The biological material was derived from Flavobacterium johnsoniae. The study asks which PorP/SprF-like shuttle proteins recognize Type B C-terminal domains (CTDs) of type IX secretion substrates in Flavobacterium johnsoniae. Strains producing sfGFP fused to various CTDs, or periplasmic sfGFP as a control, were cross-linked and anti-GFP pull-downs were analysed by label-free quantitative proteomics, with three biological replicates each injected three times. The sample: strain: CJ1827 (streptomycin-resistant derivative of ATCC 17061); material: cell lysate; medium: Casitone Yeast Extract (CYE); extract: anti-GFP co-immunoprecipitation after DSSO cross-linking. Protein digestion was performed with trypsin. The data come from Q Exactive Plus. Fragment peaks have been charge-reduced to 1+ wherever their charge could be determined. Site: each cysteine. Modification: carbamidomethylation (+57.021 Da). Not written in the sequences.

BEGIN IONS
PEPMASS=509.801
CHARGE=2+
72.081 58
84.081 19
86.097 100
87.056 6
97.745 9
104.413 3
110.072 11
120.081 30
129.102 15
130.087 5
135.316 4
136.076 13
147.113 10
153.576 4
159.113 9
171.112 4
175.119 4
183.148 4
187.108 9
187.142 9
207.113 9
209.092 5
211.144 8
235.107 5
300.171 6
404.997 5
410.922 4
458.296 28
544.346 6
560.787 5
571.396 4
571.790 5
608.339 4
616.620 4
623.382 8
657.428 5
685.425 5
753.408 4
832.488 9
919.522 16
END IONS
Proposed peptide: VSFNLPLTK
Confidence: very strong, 98%
Modifications: none
Formula: C48H79N11O13
Theoretical neutral mass: 1017.5859 Da
Matched intensity: 74%
Bond coverage: 5 of 8
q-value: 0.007
Protein: YceI-like domain-containing protein (SAMN05444388_103149, A0A1M5KNH0)
Neutral mass: 1017.587 Da
Residues whose order the peaks leave open: N4-L5, P6-T8
Peak annotations:
86.097	imm. L/I
72.081	imm. V
120.081	imm. F
458.296	y4+
84.081	imm. K-NH3
919.522	y8+
129.102	y1-H2O+
147.113	y1+
187.108	b2+
207.113	SF-CO internal
159.113	a2+
832.488	y7+
211.144	LP internal
87.056	imm. N
685.425	y6+
235.107	SF internal
130.087	y1-NH3+
183.148	LP-CO internal